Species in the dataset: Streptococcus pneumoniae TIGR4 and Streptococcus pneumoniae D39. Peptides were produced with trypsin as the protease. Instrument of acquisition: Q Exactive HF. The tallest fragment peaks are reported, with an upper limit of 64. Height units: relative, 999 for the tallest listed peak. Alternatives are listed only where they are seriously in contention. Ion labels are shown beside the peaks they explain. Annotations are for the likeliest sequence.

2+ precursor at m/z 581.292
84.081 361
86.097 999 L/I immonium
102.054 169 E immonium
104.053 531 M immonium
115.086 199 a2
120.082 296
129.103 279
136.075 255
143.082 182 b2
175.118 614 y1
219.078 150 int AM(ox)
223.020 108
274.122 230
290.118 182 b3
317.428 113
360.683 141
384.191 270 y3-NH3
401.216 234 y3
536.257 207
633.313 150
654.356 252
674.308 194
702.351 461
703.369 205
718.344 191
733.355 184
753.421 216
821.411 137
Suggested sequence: AAM(ox)AVGMLPER
Chance of being right: 0.85
Next best: AAMAVGM(ox)LPER [0.15]
These differ only in where the modification sits.
Modified residues: oxidation on M3; Elemental formula: C48H84N14O15S2; Calculated monoisotopic mass: 1160.5682 Da; Share of listed intensity explained: 47%; Bond coverage: 4 of 10; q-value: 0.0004; Stretches of unproven order: A4-L8, P9-E10